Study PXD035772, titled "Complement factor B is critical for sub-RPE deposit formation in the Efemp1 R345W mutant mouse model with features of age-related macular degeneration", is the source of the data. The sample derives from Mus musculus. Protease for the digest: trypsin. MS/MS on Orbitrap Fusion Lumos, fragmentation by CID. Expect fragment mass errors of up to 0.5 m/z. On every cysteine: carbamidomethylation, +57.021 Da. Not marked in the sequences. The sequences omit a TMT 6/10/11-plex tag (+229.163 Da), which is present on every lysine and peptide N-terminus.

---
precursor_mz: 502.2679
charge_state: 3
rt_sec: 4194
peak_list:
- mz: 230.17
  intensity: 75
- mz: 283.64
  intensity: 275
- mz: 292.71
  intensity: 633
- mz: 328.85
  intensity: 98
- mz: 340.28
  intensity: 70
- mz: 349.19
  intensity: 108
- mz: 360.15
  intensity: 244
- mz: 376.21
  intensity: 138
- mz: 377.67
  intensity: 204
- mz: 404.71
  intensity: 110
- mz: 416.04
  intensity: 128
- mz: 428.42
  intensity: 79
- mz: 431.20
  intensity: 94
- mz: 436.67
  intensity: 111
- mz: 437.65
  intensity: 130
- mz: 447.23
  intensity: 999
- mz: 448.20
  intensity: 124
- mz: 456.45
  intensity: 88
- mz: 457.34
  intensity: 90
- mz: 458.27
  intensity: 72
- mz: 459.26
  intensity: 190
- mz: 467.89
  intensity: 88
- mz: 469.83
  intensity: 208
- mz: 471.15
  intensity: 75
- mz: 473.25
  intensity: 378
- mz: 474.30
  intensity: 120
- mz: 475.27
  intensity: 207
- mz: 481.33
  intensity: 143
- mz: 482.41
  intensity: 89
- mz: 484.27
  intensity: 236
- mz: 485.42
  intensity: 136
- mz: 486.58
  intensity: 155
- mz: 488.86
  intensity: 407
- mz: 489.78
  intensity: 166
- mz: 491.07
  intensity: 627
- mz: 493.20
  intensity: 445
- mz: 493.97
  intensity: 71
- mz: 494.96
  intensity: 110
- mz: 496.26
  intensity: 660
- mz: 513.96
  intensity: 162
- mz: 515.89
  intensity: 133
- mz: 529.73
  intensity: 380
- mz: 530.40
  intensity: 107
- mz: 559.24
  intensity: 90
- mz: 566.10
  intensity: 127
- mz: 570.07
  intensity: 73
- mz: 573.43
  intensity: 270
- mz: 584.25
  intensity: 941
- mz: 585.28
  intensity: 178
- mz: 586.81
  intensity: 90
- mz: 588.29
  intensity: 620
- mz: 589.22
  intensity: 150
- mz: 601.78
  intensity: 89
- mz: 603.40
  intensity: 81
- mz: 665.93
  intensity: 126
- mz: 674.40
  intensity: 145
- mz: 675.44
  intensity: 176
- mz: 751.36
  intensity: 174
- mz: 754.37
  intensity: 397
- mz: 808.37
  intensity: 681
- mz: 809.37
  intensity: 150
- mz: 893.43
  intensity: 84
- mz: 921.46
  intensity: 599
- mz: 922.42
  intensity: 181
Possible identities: {"MNLYGIHSGQR": "almost certain, 99%"}
Formula: C62[13C]4H106N19[15N]O18S | Theoretical neutral mass: 1503.7819 Da | Precursor error: -0.0 ppm | Bonds covered: 9 of 10 | Precursor neutral mass: 1503.782 Da | Order taken from the database: M1-N2
Peak identities: y5^2 = 292.71, y6-18^2 = 340.28, y6^2 = 349.19, y3 = 360.15, y7^2 = 377.67, b5^2 = 404.71, y4 = 447.23, y4 M+1 = 448.20, y8^2 = 459.26, b2 = 475.27, prec-18^3 = 496.26, y9^2 = 515.89, b7^2 = 529.73, b8^2 = 573.43, y5 = 584.25, y5 M+1 = 585.28, b3 = 588.29, b3 M+1 = 589.22, b9^2 = 601.78, b10^2 = 665.93, b4 = 751.36, y7 = 754.37, b5 = 808.37, b5 M+1 = 809.37, b6 = 921.46, b6 M+1 = 922.42